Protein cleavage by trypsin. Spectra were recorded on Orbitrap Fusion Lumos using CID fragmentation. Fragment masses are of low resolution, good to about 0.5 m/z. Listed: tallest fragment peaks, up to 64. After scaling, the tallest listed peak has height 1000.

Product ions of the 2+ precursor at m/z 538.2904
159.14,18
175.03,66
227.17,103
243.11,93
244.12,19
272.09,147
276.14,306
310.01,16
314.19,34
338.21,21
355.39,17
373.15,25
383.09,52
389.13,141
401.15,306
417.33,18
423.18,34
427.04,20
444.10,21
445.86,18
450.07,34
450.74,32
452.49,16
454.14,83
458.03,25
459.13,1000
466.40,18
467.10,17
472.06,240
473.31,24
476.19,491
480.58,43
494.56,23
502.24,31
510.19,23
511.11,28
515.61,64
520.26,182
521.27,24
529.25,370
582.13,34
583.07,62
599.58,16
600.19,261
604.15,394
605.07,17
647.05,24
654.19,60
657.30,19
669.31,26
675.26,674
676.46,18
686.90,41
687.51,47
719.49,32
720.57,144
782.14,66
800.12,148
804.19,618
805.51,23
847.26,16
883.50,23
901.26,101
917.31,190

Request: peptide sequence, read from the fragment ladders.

Precursor: m/z 538.2904; charge: 2+; neutral mass: 1074.566 Da.

y fragments, read from the C-terminus, starting with one water and one proton (19.018):
y1 175.03: +156.01 = R
y2 276.14: +101.11 = T
y3 389.13: +112.99 = L/I
y4 476.19: +87.06 = S
y5 604.15: +127.96 = K/Q
y6 675.26: +71.11 = A
y7 804.19: +128.93 = E
y8 917.31: +113.12 = L/I
The gap from the last y ion to the whole peptide (MH+) is 158.26, which corresponds to possibly A + S, or G + T (order not shown)

The b ladder begins at 1.007 (a proton) and is read from the N-terminus:
b? 272.09: +271.08 = possibly D + R (order not shown)
b? 401.15: +129.06 = E
b? 472.06: +70.91 = A
b? 600.19: +128.13 = K/Q
b? 800.12: +199.93 = possibly A + E, or L/I + S, or T + V (order not shown)
b? 901.26: +101.14 = T
Going from the last b ion to the whole peptide (MH+ minus water): 156.30 = R

These singly charged ions give only part of the sequence: [158.26 Da]LEA(K/Q)SLTR. L = Leu or Ile.

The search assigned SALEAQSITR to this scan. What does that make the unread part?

The gap of 158.26 is SA, calculated 158.069.
Total: 1074.567 Da calculated, 1074.566 Da from the precursor.

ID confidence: 99%
Peak identities: 175.03 (y1), 272.09 (b3), 276.14 (y2), 338.21 (y6++), 373.15 (a4), 383.09 (b4-H2O), 389.13 (y3), 401.15 (b4), 444.10 (a5), 454.14 (b5-H2O), 459.13 (y8++), 472.06 (b5), 476.19 (y4), 529.25 (precursor-H2O++), 582.13 (b6-H2O), 583.07 (b6-NH3), 600.19 (b6), 604.15 (y5), 605.07 (y5 isotope), 669.31 (b7-H2O), 675.26 (y6), 800.12 (b8), 804.19 (y7), 901.26 (b9), 917.31 (y8)